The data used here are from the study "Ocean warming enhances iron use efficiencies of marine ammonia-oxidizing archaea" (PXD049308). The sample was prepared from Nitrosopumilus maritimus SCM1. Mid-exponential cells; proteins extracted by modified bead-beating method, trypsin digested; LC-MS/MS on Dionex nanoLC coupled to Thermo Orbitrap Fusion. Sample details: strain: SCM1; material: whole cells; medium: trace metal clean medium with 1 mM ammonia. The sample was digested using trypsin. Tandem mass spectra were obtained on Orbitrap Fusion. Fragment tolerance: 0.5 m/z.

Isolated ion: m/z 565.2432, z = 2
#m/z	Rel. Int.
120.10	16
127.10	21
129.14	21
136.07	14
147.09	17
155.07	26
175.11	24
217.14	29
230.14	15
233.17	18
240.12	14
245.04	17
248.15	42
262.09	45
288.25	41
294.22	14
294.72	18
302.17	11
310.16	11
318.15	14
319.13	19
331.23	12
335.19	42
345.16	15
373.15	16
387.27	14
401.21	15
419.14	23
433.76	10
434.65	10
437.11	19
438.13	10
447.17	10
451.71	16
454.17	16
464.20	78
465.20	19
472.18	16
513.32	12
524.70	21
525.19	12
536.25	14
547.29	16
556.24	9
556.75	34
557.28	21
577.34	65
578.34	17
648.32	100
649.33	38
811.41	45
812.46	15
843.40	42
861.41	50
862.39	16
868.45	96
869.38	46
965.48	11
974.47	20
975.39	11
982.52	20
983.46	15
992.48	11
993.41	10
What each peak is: 175.11 [y1], 335.19 [y2], 464.20 [y3], 577.34 [y4], 648.32 [y5], 811.41 [y6], 868.45 [y7], 982.52 [y8], 262.09 [b2], 319.13 [b3], 318.15 [y2-NH3], 447.17 [y3-NH3], 965.48 [y8-NH3], 245.04 [b2-NH3], 302.17 [b3-NH3], 536.25 [b5-NH3], 120.10 [a1], 454.17 [a4], 525.19 [a5], 556.24 [precursor-H2O 2+], 136.07 [imm(Y)], 578.34 [y4 isotope], 649.33 [y5 isotope], 812.46 [y6 isotope], 869.38 [y7 isotope], 983.46 [y8 isotope]
Sequence: M[Oxidation]NGYAIEC[Carbamidomethyl]R
P(correct): 0.99
Other possibilities: -
Calculated mass: 1128.4692 Da | Mass error: +2.3 ppm | Matched intensity: 52% | Cleavages seen: 8 of 8 | Source protein: Carbamoyl-phosphate synthase L chain ATP-binding (Nmar_0273, A9A341) | Residues: 330-338 | Organism: Nitrosopumilus maritimus | Measured neutral mass: 1128.472 Da | Order not fixed by the main ion series: none